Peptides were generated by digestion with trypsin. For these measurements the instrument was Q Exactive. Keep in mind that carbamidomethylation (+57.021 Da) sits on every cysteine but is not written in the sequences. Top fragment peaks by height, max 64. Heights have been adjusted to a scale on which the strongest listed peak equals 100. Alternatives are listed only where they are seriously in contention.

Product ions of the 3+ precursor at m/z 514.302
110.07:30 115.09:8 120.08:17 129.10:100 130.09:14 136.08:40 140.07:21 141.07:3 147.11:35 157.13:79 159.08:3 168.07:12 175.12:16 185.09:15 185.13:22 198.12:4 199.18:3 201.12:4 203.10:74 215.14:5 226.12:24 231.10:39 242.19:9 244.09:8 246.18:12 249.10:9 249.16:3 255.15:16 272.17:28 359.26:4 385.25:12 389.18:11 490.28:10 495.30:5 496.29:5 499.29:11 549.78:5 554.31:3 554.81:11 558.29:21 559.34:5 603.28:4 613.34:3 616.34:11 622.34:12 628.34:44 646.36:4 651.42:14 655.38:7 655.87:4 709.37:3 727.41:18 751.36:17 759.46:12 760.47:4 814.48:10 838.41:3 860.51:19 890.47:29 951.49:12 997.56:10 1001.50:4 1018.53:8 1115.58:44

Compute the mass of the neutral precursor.
The value is 1539.884 Da, the product of (m/z − 1.00728) and 3.

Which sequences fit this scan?
* AIIKPQYVDQIPR, probability 0.99

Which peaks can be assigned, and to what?
Y immonium 136.08
a(2) 157.13
y(1) 175.12
b(2) 185.13
internal PQ-CO 198.12
internal PQ 226.12
internal IK 242.19
internal DQ 244.09
y(2)-NH3 255.15
y(2) 272.17
y(3) 385.25
internal PQY 389.18
y(4)-H2O 495.30
y(4)-NH3 496.29
y(9)-NH3 2+ 549.78
y(9) 2+ 558.29
internal PQYVD 603.28
y(10)-H2O 2+ 613.34
y(10) 2+ 622.34
y(5) 628.34
b(6) 651.42
y(6) 727.41
b(7) 814.48
y(7) 890.47
y(8)-NH3 1001.50
y(8) 1018.53
y(9) 1115.58
Probably mixed in: TELAQHTSIAELVK, 3+, precursor 513.95. Ions: y(1) 147.11, b(2) 231.10, y(2) 246.18, y(3) 359.26, y(5) 559.34, y(7) 759.46, y(8) 860.51, y(9) 997.56